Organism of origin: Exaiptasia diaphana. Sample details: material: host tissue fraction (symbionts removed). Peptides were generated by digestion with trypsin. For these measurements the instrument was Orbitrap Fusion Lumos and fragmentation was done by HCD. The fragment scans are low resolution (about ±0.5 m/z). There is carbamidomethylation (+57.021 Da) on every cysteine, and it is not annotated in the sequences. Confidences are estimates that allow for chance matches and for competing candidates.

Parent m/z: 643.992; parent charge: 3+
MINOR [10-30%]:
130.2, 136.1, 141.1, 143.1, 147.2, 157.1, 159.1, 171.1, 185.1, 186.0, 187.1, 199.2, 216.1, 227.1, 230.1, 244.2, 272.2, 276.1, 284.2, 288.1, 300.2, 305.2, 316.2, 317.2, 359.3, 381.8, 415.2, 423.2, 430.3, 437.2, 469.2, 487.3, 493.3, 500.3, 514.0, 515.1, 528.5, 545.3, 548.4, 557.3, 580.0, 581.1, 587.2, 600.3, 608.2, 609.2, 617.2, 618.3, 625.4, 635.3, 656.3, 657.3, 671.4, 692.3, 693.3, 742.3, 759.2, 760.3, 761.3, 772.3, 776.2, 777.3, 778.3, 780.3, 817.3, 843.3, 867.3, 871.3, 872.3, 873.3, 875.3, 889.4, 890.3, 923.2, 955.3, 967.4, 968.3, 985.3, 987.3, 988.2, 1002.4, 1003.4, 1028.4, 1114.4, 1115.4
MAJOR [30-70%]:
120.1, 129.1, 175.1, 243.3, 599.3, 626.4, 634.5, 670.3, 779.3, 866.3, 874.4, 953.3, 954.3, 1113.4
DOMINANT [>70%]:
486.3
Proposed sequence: SQNAHAYVNAGFAIPVDR
Match confidence: near certain, 99%
Modifications: none
Chemical formula: C85H128N26O26
Calculated monoisotopic mass: 1928.9493 Da
Bond coverage: 11 of 17
Ion assignments:
175.1 → y(1)
486.3 → y(4)
599.3 → y(5)
670.3 → y(6)
817.3 → y(7)
874.4 → y(8)
580.0 → y(11)^2+
216.1 → b(2)
609.2 → b(6)
305.2 → b(6)^2+
772.3 → b(7)
871.3 → b(8)
985.3 → b(9)
493.3 → b(9)^2+
1113.4 → b(11)
557.3 → b(11)^2+
120.1 → imm(F)
136.1 → imm(Y)
487.3 → y(4) iso1
600.3 → y(5) iso1
671.4 → y(6) iso1
875.3 → y(8) iso1
1114.4 → b(11) iso1